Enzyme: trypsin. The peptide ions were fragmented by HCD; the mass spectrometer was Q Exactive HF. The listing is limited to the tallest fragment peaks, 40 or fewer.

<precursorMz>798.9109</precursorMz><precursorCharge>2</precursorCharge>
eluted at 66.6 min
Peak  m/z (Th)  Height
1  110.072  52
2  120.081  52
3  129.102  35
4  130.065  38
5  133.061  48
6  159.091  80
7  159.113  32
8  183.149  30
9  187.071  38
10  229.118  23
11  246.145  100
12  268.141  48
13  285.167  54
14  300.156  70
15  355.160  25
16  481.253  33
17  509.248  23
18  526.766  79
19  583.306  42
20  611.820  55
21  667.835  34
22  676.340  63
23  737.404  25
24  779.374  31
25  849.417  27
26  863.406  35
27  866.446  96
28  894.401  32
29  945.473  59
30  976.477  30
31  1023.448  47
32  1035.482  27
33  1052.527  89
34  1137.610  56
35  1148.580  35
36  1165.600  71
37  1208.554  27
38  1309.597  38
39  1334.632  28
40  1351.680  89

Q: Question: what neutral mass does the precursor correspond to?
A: Evaluating 2 × (m/z − 1.00728) gives 1595.807 Da.

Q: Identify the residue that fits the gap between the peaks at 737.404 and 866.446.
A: The peaks are 129.042 apart, matching glutamate (E) with residue mass 129.043.

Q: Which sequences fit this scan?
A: {"QRPGQGLEWIGEIN": 0.99}

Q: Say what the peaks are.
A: 133.061 -> y1; 159.091 -> immonium W; 187.071 -> int. GE; 229.118 -> y2-NH3; 246.145 -> y2; 268.141 -> b2-NH3; 285.167 -> b2; 300.156 -> int. GLE; 526.766 -> b9²⁺; 583.306 -> b10²⁺; 611.820 -> b11²⁺; 676.340 -> b12²⁺; 737.404 -> b7; 849.417 -> b8-NH3; 866.446 -> b8; 1052.527 -> b9; 1137.610 -> a10; 1148.580 -> b10-NH3; 1165.600 -> b10; 1351.680 -> b12

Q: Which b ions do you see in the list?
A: b2, b7, b8, b9, b10, b11 and b12.

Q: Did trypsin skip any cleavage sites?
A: The peptide contains none.

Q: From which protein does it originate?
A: Ig heavy chain V region TEPC 1017 (P03980), residues 58 to 71; number of other genes with the same peptide: 12.

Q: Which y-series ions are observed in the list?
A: y1 and y2.